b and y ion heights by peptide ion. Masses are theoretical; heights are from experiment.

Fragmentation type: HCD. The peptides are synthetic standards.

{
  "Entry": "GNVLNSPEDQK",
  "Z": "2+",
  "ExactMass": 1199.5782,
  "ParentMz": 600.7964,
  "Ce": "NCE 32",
  "data": {"147.113": [55, "y1"], "172.072": [100, "b2"], "271.140": [79, "b3"], "275.171": [18, "y2"], "390.198": [11, "y3"], "572.286": [14, "y10^2"], "616.294": [55, "y5"], "703.326": [33, "y6"], "817.369": [63, "y7"], "930.453": [63, "y8"]}
}

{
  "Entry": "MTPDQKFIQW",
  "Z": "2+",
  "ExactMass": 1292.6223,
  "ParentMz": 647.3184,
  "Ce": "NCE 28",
  "data": {"205.097": [41, "y1"], "233.095": [21, "b2"], "333.156": [9, "y2"], "446.240": [1, "y3"], "531.274": [100, "y8^2"], "545.273": [1, "b9^2"], "581.798": [6, "y9^2"], "593.308": [1, "y4"], "721.403": [4, "y5"], "848.397": [3, "b7"], "849.462": [8, "y6"], "961.481": [6, "b8"], "964.489": [7, "y7"], "1061.542": [45, "y8"], "1089.540": [4, "b9"], "1162.589": [2, "y9"]}
}

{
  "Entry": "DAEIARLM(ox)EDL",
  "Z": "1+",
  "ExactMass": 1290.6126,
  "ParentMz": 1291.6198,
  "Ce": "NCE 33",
  "data": {"187.071": [16, "b2"], "316.114": [100, "b3"], "429.198": [72, "b4"], "500.235": [46, "b5"], "523.207": [9, "y4"], "636.291": [9, "y5"], "656.336": [83, "b6"], "769.420": [19, "b7"], "792.392": [6, "y6"], "916.456": [10, "b8"], "976.513": [26, "y8"], "1045.498": [19, "b9"], "1160.525": [84, "b10"], "1176.593": [77, "y10"]}
}

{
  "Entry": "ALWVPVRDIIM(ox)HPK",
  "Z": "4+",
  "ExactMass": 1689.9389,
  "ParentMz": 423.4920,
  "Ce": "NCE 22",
  "data": {"147.113": [1, "y1"], "185.128": [10, "b2"], "191.116": [1, "y3^2"], "244.166": [3, "y2"], "264.634": [1, "y4^2"], "371.208": [1, "b3"], "377.718": [1, "y6^2"], "381.224": [1, "y3"], "407.897": [12, "y10^3"], "440.920": [5, "y11^3"], "470.276": [1, "b4"], "502.947": [4, "y12^3"], "513.282": [1, "y8^2"], "540.641": [1, "y13^3"], "562.816": [1, "y9^2"], "567.329": [1, "b5"], "611.342": [100, "y10^2"], "641.344": [1, "y5"], "660.876": [6, "y11^2"], "753.916": [1, "y12^2"], "754.428": [1, "y6"]}
}

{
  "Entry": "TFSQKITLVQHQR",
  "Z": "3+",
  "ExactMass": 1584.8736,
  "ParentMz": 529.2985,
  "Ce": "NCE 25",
  "data": {"175.119": [21, "y1"], "249.123": [24, "b2"], "303.178": [13, "y2"], "440.236": [16, "y3"], "441.251": [6, "y7^2"], "497.793": [7, "y8^2"], "561.841": [10, "y9^2"], "568.295": [19, "y4"], "667.363": [13, "y5"], "669.386": [100, "y11^2"], "742.920": [9, "y12^2"], "919.525": [6, "b8"], "1018.593": [7, "b9"]}
}

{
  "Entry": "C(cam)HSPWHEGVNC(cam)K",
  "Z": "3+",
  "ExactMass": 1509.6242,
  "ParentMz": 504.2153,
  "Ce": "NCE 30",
  "data": {"147.113": [29, "y1"], "298.097": [85, "b2"], "307.143": [28, "y2"], "385.129": [26, "b3"], "403.164": [34, "b6^2"], "421.186": [22, "y3"], "422.193": [44, "y7^2"], "467.685": [17, "b7^2"], "496.196": [6, "b8^2"], "515.232": [15, "y8^2"], "563.759": [29, "y9^2"], "577.276": [72, "y5"], "602.751": [8, "b10^2"], "607.275": [100, "y10^2"], "668.261": [19, "b5"], "706.319": [68, "y6"], "843.378": [38, "y7"]}
}